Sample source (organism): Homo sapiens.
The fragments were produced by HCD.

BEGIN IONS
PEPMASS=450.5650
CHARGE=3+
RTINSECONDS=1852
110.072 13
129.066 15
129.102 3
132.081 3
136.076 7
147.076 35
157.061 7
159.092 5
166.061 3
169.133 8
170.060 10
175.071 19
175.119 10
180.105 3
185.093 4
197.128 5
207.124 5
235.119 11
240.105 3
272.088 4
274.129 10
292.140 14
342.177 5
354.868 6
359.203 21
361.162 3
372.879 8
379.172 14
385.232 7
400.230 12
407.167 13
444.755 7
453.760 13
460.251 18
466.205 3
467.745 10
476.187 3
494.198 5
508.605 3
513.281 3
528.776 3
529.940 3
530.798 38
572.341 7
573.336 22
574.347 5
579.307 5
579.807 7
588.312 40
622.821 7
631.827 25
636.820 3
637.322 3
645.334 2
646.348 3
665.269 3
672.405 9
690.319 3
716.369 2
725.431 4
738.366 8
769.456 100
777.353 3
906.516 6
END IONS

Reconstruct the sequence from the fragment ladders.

Precursor m/z 450.5650 at 3+ works out to 1348.673 Da neutral mass.

The y ladder begins at 19.018 (water plus a proton) and is read from the C-terminus:
y1 175.119: +156.101 = R
y3 359.203: +184.084 = possibly P + S
y4 460.251: +101.048 = T
y5 573.336: +113.085 = L/I
y6 672.405: +99.069 = V
y7 769.456: +97.051 = P
y8 906.516: +137.060 = H
Delta mass, final y ion to intact peptide (MH+): 443.16 = an unread stretch

b ladder, read from the N-terminal end, beginning with a proton (1.007):
b2 175.071: +174.064 = possibly S + S
b? 777.353: +602.282 = an unread stretch

b 175.071 plus y 906.516 differs from the neutral mass plus two protons by 269.10 = an unread stretch

What the steps support is [174.064 Da][269.10 Da]HPVLT[184.084 Da]R; they leave the rest open. I and L are not distinguished.

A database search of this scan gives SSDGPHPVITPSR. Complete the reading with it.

174.064 Da is SS, whose residues add up to 174.064.
269.10 Da is DGP, whose residues add up to 269.101.
184.084 Da is PS, whose residues add up to 184.085.
Total: 1348.674 Da calculated, 1348.673 Da from the precursor.

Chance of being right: 0.99
Annotated peaks: 175.119: y(1), 359.203: y(3), 180.105: y(3)++, 460.251: y(4), 573.336: y(5), 672.405: y(6), 769.456: y(7), 385.232: y(7)++, 906.516: y(8), 453.760: y(8)++, 530.798: y(10)++, 588.312: y(11)++, 631.827: y(12)++, 175.071: b(2), 777.353: b(8), 342.177: y(3)-NH3, 444.755: y(8)-H2O++, 579.307: y(11)-H2O++, 622.821: y(12)-H2O++, 157.061: b(2)-H2O, 272.088: b(3)-H2O, 147.076: a(2), 169.133: PV-CO internal, 185.093: PS internal, 197.128: PV internal, 207.124: PH-CO internal, 235.119: PH internal, 292.140: GPH internal, 407.167: DGPH internal, 110.072: immonium H, 579.807: y(11)-H2O++ 13C